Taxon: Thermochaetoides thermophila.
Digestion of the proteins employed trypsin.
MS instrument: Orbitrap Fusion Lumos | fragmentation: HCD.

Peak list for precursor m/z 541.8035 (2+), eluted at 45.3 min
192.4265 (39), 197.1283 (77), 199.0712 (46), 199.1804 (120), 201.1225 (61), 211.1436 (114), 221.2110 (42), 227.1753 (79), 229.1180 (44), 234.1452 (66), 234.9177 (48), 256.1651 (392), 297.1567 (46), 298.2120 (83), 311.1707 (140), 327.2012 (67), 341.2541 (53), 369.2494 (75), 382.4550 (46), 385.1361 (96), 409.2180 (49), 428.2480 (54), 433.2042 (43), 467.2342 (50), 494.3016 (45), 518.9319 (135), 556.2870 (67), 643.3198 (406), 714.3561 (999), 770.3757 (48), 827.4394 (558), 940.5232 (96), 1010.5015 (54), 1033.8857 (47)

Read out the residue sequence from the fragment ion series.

The precursor at m/z 541.8035, charge 2+, has a neutral mass of 1081.592 Da.

Reading from the C-terminal end, the y series starts at water plus a proton (19.018):
y? 409.2180: +390.2002 = a stretch of undetermined residues
y? 556.2870: +147.0690 = F
y? 643.3198: +87.0328 = S
y? 714.3561: +71.0363 = A
y? 827.4394: +113.0833 = L/I
y? 940.5232: +113.0838 = L/I
From the last y ion to the intact peptide (MH+): 142.08 = a mass that would fit A + A

b ladder, starting at 1.007 for a proton, read from the N-terminus:
b? 256.1651: +255.1578 = a gap (could be R + V, in either order)
b? 369.2494: +113.0843 = L/I

Reading, N- to C-terminus: (142.08 Da)LLASF(390.2002 Da) (unresolved stretches are given as masses). L stands for leucine or isoleucine, which have the same mass.

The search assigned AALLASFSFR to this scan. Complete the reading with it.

142.08: AA, 142.074 by calculation
390.2002: SFR, 390.202 by calculation
Peptide mass: 1081.592 Da (calculated).

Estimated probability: 99%
Marked peaks:
- 199.18: int LL-CO
- 227.18: int LL
- 256.17: b3
- 298.21: int ALL
- 341.25: a4
- 369.25: b4
- 409.22: y3
- 556.29: y4
- 643.32: y5
- 714.36: y6
- 827.44: y7
- 940.52: y8